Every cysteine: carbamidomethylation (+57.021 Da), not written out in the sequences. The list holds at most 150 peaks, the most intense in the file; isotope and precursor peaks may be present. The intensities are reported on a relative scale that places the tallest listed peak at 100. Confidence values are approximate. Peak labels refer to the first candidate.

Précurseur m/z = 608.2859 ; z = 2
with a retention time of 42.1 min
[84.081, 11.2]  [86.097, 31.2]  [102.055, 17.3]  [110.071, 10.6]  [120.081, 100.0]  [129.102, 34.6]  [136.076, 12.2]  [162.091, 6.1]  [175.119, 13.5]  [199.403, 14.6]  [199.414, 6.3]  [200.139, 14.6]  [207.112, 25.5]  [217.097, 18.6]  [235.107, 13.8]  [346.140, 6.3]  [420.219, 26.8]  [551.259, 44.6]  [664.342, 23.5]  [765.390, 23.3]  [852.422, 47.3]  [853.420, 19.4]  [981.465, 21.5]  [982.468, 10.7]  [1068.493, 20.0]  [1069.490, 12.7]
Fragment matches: 86.10 imm L/I, 102.06 imm E, 120.08 imm F, 175.12 y1, 207.11 a2, 217.10 b2-H2O, 235.11 b2, 346.14 b3-H2O, 420.22 y4, 551.26 y5, 664.34 y6, 765.39 y7, 852.42 y8, 853.42 y8 13C, 981.47 y9, 982.47 y9 13C, 1068.49 y10, 1069.49 y10 13C
Candidate: FSESTLMGTSR
Confidence: firm
Other possibilities: n/a
Monoisotopic mass: 1214.5601 Da; Precursor mass error: -2.4 ppm; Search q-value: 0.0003; Protein match: Formin like 1 (FMNL1, F1MGX4); Protein positions: 450-460; Organism: Bos taurus; Stretches of unproven order: G8-S10

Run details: Sample species: Bos taurus. The proteins were cleaved with trypsin. Data were collected on Q Exactive.